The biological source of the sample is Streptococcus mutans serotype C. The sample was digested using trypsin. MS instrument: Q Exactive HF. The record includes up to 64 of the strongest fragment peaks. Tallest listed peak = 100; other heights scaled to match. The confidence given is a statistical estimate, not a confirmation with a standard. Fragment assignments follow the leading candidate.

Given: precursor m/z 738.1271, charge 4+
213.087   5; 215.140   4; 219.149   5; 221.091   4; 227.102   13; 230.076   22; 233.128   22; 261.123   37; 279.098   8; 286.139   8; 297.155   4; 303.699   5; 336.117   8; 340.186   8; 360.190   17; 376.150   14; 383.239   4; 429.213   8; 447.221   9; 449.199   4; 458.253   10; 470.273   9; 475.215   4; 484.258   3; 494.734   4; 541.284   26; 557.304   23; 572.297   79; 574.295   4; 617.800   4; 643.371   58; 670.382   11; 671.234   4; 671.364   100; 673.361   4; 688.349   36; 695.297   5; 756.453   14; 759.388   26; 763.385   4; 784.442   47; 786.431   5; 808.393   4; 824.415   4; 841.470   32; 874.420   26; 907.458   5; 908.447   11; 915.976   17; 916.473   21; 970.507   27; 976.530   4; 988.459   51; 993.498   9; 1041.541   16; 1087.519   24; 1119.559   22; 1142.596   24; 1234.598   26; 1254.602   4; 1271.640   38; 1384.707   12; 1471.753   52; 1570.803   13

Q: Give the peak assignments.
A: 383.239 [y3], 470.273 [y4], 557.304 [y5], 670.382 [y6], 970.507 [y8], 1041.541 [y9], 1142.596 [y10], 1271.640 [y11], 1384.707 [y12], 1471.753 [y13], 1570.803 [y14], 915.976 [y16^2+], 458.253 [b4], 572.297 [b5], 671.364 [b6], 784.442 [b7], 841.470 [b8], 1119.559 [b10], 1254.602 [y11-NH3], 907.458 [y16-NH3^2+], 643.371 [a6], 756.453 [a7], 213.087 [internal DP], 221.091 [internal GY], 233.128 [internal PY-CO], 261.123 [internal PY], 279.098 [internal YD], 336.117 [internal GYD], 360.190 [internal PYV], 376.150 [internal YDP], 447.221 [internal PYVS], 449.199 [internal LGYD], 475.215 [internal DPYV], 916.473 [y16^2+ iso1]

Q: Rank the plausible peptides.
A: RLGMNVLGYDPYVSIETAWNISSHVK
Match confidence: 99%
Further peaks fit a co-eluting peptide: NDPELGKYWASLGDGIFVNDAFGTAHR (4+), giving 230.076 [b2], 484.258 [y4], 541.284 [y5], 688.349 [y6], 759.388 [y7], 874.420 [y8], 988.459 [y9], 1087.519 [y10], 1234.598 [y11]